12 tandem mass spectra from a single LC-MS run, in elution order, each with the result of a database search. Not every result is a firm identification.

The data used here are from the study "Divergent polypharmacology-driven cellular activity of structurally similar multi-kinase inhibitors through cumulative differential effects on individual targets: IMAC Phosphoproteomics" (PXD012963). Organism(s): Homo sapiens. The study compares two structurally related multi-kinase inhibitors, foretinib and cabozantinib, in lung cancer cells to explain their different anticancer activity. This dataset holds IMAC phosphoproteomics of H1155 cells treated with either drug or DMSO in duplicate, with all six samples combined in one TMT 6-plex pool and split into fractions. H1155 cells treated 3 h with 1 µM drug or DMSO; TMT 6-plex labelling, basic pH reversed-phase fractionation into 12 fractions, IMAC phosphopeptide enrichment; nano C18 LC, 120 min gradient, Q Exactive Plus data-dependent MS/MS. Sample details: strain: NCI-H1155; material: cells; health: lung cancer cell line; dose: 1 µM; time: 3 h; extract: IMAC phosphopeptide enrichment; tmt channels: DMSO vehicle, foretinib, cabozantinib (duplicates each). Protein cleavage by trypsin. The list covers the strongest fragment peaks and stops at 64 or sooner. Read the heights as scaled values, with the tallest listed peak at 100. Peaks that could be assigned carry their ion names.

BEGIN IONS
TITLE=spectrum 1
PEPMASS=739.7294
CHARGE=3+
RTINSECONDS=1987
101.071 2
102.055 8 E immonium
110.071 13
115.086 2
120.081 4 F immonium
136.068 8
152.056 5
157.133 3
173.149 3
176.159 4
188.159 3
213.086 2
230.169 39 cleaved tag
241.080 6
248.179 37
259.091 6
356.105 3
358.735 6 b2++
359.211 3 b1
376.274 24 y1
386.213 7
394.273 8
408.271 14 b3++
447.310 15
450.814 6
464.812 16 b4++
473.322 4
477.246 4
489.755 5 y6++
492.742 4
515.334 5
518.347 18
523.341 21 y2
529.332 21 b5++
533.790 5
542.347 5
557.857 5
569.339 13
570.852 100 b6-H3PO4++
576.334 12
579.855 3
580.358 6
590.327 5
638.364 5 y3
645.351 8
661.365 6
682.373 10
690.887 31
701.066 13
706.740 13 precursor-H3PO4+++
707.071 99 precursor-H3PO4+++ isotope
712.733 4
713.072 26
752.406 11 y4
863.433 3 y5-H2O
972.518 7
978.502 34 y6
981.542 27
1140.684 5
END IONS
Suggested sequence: [TMT6plex]-EK[TMT6plex]VIET[Phospho]PENDFK[TMT6plex] via the M+1 peak
Confidence: very strong
Close rivals: none
Share of listed intensity explained: 54%
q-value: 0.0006
Species: Homo sapiens

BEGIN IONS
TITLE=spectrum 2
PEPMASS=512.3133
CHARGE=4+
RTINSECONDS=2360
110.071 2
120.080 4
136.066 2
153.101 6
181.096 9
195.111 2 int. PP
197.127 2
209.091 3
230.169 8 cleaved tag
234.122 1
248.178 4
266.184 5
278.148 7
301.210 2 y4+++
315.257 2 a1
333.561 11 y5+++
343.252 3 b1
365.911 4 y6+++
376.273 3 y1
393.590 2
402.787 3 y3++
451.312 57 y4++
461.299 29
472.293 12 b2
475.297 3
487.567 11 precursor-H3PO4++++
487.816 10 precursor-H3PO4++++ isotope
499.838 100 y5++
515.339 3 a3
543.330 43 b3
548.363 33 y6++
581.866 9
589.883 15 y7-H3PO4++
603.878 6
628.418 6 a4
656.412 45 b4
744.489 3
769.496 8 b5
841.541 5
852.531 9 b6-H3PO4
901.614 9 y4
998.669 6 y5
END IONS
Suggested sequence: [TMT6plex]-LEAIIT[Phospho]PPPAK[TMT6plex]K[TMT6plex] via the M+1 peak
Confidence: very strong
Close rivals: none
Share of listed intensity explained: 80%
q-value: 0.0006
Species: Homo sapiens

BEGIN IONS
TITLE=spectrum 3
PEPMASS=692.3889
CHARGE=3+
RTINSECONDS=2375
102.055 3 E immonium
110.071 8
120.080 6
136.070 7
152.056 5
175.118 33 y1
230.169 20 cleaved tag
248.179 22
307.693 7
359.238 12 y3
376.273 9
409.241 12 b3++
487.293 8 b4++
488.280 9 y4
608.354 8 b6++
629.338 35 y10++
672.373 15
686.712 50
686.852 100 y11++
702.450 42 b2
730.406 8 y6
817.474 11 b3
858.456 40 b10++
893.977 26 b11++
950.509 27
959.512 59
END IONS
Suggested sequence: [TMT6plex]-K[TMT6plex]DDRIEELEEALR via the M+1 peak
Confidence: very strong
Close rivals: none
Share of listed intensity explained: 63%
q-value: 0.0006
Species: Homo sapiens

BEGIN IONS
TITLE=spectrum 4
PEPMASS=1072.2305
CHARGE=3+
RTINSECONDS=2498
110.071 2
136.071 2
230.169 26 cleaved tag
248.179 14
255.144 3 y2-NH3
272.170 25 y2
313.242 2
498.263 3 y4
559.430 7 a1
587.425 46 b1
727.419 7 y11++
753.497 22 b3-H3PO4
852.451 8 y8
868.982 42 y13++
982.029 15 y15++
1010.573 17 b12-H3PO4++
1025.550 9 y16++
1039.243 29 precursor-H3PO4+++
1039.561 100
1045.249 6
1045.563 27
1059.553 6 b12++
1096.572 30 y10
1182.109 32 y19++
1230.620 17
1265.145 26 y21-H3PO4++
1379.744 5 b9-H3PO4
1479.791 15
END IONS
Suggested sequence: [TMT6plex]-K[TMT6plex]PS[Phospho]PSESPEPWK[TMT6plex]PFPAVSPEPR via the M+1 peak
Confidence: strong
Close rivals: none
Share of listed intensity explained: 66%
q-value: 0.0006
Species: Homo sapiens

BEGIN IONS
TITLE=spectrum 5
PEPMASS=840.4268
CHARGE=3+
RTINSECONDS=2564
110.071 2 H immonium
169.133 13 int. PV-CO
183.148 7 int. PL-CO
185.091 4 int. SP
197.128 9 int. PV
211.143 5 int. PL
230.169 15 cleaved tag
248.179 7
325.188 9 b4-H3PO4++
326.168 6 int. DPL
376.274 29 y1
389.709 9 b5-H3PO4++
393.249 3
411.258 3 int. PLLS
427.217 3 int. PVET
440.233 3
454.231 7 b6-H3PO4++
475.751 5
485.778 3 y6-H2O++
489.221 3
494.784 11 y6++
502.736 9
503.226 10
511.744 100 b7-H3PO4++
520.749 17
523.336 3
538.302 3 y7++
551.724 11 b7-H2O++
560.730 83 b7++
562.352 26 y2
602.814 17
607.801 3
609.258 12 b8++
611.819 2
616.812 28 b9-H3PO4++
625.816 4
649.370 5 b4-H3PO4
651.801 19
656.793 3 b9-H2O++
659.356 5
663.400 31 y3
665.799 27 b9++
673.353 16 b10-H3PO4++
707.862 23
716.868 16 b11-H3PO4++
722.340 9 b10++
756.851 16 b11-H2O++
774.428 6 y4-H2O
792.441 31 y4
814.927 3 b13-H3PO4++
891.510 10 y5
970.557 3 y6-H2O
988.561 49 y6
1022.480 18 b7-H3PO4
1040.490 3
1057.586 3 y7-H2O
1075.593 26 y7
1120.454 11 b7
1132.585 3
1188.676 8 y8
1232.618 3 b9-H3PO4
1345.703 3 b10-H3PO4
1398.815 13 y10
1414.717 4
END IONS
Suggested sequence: [TMT6plex]-HRGS[Phospho]EEDPLLSPVETWK[TMT6plex] via the M+1 peak
Confidence: very strong
Close rivals: none
Share of listed intensity explained: 83%
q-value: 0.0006
Species: Homo sapiens

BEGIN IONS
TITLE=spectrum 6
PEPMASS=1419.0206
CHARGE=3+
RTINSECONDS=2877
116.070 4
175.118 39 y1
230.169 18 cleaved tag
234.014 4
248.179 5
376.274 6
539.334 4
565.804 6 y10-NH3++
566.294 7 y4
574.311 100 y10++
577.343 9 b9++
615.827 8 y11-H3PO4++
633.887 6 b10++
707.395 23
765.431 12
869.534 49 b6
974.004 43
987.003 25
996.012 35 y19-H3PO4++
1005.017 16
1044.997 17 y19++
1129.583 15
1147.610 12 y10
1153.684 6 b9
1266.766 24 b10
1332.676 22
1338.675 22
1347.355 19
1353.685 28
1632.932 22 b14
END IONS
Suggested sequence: [TMT6plex]-RVVLGDGVQLPPGDYSTT[Phospho]PGGTLFSTT[Phospho]PGGTRIIYDR via the M+2 peak
Confidence: very weak
Close rivals: [TMT6plex]-RVVLGDGVQLPPGDYS[Phospho]TT[Phospho]PGGTLFSTTPGGTRIIYDR via the M+2 peak (very weak); [TMT6plex]-RVVLGDGVQLPPGDYS[Phospho]TTPGGTLFSTT[Phospho]PGGTRIIYDR via the M+2 peak (very weak)

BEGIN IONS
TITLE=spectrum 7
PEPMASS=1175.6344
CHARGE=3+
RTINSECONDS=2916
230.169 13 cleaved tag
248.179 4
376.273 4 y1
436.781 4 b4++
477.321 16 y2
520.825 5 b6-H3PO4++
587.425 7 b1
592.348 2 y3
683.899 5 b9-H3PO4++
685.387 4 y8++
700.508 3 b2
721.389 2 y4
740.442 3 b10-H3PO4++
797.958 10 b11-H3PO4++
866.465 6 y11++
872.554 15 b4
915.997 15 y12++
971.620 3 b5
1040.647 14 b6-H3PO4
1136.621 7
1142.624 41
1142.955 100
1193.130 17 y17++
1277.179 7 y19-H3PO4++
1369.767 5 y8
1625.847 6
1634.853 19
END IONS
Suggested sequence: [TMT6plex]-K[TMT6plex]LGDVS[Phospho]PTQIDVSQFGSFK[TMT6plex]EDTK[TMT6plex] via the M+2 peak
Confidence: very strong
Close rivals: none
Share of listed intensity explained: 47%
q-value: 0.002
Species: Homo sapiens

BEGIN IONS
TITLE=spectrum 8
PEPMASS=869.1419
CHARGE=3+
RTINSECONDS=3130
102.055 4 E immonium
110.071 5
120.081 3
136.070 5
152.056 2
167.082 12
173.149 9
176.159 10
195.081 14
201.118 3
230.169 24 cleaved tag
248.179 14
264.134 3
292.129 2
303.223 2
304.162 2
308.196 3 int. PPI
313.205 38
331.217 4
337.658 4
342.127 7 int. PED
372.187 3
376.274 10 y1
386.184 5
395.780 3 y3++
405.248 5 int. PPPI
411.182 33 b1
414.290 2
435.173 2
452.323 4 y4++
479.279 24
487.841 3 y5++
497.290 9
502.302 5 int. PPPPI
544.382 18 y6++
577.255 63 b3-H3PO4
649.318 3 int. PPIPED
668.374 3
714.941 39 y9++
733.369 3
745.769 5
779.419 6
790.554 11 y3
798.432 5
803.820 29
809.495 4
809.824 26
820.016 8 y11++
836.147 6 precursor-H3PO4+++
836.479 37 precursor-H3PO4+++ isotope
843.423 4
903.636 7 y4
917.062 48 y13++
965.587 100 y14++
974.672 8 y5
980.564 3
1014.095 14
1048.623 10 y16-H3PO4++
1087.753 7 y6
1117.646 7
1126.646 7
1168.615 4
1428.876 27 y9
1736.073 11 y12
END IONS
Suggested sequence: [TMT6plex]-T[Phospho]PS[Phospho]PPPPIPEDIALGK[TMT6plex]K[TMT6plex] via the M+1 peak
Confidence: very strong
Close rivals: none
Share of listed intensity explained: 62%
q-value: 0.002
Species: Homo sapiens

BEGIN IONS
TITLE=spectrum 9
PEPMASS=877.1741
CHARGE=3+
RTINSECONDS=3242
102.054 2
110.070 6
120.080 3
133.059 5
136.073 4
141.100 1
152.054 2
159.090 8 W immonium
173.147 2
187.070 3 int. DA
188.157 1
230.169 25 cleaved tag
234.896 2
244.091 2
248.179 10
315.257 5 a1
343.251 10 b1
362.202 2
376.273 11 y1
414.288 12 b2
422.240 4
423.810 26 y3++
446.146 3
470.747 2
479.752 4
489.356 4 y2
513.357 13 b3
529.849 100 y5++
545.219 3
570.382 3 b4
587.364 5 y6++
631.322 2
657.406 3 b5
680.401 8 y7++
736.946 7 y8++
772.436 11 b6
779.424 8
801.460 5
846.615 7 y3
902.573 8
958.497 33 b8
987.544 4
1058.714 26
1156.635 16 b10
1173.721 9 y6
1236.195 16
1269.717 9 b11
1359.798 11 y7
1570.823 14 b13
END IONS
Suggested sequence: [TMT6plex]-IAVGSDADVVIWDPDK[TMT6plex]LK[TMT6plex] via the M+1 peak
Confidence: very strong
Close rivals: none
Share of listed intensity explained: 74%
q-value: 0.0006
Species: Homo sapiens

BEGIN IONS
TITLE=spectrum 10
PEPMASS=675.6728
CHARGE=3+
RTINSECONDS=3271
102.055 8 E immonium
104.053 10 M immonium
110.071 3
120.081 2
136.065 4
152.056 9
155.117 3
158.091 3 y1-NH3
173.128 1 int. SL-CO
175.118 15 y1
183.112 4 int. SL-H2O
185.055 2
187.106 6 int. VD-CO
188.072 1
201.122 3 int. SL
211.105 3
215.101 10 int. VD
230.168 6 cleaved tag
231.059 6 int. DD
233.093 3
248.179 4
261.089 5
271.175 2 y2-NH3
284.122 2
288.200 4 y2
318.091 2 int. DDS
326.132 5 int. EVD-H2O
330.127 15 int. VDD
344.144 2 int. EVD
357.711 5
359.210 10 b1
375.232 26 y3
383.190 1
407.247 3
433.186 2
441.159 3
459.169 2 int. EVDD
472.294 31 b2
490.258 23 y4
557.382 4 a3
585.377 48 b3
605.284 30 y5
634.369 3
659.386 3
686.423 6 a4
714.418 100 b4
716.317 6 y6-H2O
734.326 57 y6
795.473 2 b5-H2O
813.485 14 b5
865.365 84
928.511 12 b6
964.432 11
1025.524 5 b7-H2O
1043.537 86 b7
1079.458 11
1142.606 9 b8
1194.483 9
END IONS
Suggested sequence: [TMT6plex]-ELIEVDDVM[Oxidation]EDDSLR via the M+2 peak
Confidence: very strong
Close rivals: none
Share of listed intensity explained: 76%
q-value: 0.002
Species: Homo sapiens

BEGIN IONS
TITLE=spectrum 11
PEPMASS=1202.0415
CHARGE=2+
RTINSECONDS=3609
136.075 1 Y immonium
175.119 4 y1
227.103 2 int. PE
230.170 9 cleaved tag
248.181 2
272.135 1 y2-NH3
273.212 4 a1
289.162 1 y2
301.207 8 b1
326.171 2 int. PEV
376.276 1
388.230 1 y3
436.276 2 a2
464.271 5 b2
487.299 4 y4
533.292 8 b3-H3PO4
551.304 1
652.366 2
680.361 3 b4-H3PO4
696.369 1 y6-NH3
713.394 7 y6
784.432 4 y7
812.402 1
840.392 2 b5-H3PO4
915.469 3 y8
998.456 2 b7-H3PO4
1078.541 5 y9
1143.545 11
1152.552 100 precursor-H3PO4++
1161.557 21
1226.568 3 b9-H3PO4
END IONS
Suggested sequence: [TMT6plex]-AYS[Phospho]FC[Carbamidomethyl]GTVEYMAPEVVNR via the M+1 peak
Confidence: strong
Close rivals: [TMT6plex]-AYSFC[Carbamidomethyl]GT[Phospho]VEYMAPEVVNR via the M+1 peak (very weak)
Share of listed intensity explained: 83%

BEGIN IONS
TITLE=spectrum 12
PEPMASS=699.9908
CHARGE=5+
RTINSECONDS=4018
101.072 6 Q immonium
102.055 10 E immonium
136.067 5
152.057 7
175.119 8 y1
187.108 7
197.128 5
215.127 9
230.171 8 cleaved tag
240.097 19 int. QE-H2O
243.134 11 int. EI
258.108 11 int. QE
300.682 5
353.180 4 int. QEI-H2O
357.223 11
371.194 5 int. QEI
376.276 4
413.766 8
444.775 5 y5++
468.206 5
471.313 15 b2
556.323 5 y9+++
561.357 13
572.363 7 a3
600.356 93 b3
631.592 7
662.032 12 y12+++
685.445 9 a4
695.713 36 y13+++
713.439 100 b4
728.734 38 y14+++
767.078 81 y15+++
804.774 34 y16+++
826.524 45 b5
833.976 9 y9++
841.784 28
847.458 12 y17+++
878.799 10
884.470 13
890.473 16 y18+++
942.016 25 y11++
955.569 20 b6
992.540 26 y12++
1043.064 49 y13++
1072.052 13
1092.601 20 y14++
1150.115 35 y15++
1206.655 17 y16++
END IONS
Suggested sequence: [TMT6plex]-IQEIIEQLDVTTSEYEK[TMT6plex]EK[TMT6plex]LNER via the M+1 peak
Confidence: very strong
Close rivals: none
Share of listed intensity explained: 84%
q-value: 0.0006
Species: Homo sapiens